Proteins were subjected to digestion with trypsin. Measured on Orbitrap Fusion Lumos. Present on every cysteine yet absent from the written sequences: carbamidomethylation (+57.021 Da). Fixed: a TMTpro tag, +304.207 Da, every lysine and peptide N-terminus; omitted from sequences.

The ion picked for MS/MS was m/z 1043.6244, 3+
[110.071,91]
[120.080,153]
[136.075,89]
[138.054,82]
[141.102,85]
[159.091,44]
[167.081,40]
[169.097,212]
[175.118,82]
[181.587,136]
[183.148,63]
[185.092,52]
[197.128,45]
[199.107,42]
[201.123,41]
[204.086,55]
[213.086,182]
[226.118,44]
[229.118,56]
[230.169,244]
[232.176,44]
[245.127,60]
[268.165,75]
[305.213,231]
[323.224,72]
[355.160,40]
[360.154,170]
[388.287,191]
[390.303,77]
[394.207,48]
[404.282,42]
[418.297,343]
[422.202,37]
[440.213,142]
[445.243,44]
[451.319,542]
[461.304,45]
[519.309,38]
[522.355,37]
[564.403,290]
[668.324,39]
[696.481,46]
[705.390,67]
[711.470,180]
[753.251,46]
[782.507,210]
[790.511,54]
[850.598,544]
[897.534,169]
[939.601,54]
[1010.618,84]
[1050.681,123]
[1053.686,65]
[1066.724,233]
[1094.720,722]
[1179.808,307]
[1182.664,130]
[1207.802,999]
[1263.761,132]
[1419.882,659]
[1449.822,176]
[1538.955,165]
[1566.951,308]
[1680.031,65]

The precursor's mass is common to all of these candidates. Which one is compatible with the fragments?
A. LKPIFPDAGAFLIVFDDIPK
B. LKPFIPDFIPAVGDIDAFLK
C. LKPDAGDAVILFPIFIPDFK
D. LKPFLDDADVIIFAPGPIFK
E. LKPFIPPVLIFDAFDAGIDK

Option: B; peptide: LKPFIPDFIPAVGDIDAFLK.

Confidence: 0.99
What each peak is: [(1207.802, "b(5)+"), (1094.720, "b(4)+"), (1419.882, "b(7)+"), (850.598, "b(2)+"), (451.319, "y(1)+"), (418.297, "b(1)+"), (1566.951, "b(8)+"), (1179.808, "a(5)+"), (564.403, "y(2)+"), (1066.724, "a(4)+"), (305.213, "intact tag"), (169.097, "internal PA"), (782.507, "y(4)+"), (213.086, "internal PD"), (711.470, "y(3)+"), (1449.822, "y(11)+"), (360.154, "internal PDF"), (897.534, "y(5)+"), (1538.955, "a(8)+"), (120.080, "immonium F"), (440.213, "internal PAVGD"), (1182.664, "y(8)+"), (141.102, "internal PA-CO"), (1010.618, "y(6)+"), (390.303, "a(1)+"), (268.165, "internal PAV"), (1680.031, "b(9)+"), (245.127, "internal PF"), (229.118, "internal DI"), (790.511, "internal KPFI"), (185.092, "internal PD-CO"), (201.123, "internal DI-CO")]